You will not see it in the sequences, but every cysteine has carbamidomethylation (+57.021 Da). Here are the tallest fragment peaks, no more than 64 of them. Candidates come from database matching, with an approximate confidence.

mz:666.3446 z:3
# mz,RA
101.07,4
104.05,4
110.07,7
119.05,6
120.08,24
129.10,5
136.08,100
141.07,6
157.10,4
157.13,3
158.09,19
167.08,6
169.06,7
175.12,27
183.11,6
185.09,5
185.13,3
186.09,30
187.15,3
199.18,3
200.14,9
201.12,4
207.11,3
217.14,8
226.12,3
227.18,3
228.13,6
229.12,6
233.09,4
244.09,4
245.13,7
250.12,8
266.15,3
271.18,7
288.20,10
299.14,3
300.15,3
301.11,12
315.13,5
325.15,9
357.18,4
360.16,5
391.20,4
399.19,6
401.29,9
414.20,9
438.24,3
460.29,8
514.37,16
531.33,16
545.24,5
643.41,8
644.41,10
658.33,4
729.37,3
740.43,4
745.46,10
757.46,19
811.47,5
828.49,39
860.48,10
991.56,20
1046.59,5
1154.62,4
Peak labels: 175.12 [y1+], 288.20 [y2+], 401.29 [y3+], 514.37 [y4+], 643.41 [y5+], 757.46 [y6+], 828.49 [y7+], 991.56 [y8+], 1154.62 [y9+], 186.09 [b2+], 301.11 [b3+], 414.20 [b4+], 545.24 [b5+], 658.33 [b6+], 729.37 [b7+], 271.18 [y2-NH3+], 740.43 [y6-NH3+], 811.47 [y7-NH3+], 169.06 [b2-NH3+], 158.09 [a2+], 157.13 [int(LA-CO)], 185.13 [int(LA)], 199.18 [int(LL-CO)], 201.12 [int(DL-CO)], 217.14 [int(LM-CO)], 227.18 [int(LL)], 229.12 [int(DL)], 244.09 [int(NE)], 245.13 [int(LM)], 300.15 [int(ADL)], 315.13 [int(ANE)], 357.18 [int(NEL)], 360.16 [int(DLM)], 104.05 [immonium M], 136.08 [immonium Y]
Possible peptides:
- NADLMLANYYANELLLR | 99%
Modified residues: none | Formula: C89H141N23O27S | Explained intensity: 68% | Bond coverage: 15 of 16 | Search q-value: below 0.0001 | Source protein: Curved DNA-binding protein (NCU00422, U9W548) | Order taken from the database: N1-A2

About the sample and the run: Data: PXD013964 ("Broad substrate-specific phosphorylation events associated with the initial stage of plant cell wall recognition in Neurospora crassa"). Species of origin: Neurospora crassa. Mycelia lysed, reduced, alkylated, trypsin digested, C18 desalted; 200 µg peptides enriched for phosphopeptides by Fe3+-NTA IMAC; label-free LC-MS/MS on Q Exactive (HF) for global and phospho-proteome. Sample details: strain: FGSC 2489; genotype: wild type; medium: Vogel's salts, pre-grown on 2% sucrose; treatment: D-xylose; dose: 2 mM; time: 2 minute. The digesting enzyme was trypsin.